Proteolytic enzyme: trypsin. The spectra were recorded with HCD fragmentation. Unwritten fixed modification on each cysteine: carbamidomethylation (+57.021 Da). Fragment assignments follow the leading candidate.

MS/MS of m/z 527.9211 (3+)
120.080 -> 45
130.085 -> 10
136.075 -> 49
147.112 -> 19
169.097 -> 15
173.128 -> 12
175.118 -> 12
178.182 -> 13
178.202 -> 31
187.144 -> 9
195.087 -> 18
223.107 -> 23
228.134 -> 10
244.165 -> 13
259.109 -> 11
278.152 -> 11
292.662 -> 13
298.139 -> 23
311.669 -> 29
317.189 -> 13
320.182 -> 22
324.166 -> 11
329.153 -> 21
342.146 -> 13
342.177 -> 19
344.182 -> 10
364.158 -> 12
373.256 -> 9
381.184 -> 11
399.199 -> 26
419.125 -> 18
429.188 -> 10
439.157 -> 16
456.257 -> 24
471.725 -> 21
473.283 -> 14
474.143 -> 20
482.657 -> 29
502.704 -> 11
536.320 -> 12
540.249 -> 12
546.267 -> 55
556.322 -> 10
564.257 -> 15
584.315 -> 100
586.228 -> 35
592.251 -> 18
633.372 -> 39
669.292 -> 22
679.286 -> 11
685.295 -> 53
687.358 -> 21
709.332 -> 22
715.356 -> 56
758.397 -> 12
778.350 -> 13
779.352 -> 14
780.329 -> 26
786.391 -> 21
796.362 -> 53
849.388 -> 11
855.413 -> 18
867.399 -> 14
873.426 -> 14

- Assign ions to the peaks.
  584.315 (b5), 715.356 (b6), 546.267 (y5), 796.362 (y7), 136.075 (imm(Y)), 120.080 (imm(F)), 399.199 (y4), 456.257 (b4), 709.332 (y6), 786.391 (b7), 687.358 (a6), 342.177 (y3), 855.413 (b8-H2O), 195.087 (int(GH)), 867.399 (y8), 873.426 (b8), 292.662 (b5^2), 778.350 (y7-H2O), 758.397 (a7), 381.184 (y4-H2O), 849.388 (y8-H2O), 324.166 (y3-H2O), 556.322 (a5), 429.188 (int(FGHS))

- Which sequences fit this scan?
  LRGEQMASYFGHSV
Estimated probability: 0.99

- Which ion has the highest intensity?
  m/z 584.315, ion b5, the first 5 residues (LRGEQ), charge 1+.

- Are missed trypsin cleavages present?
  Missed sites: 1, after R2.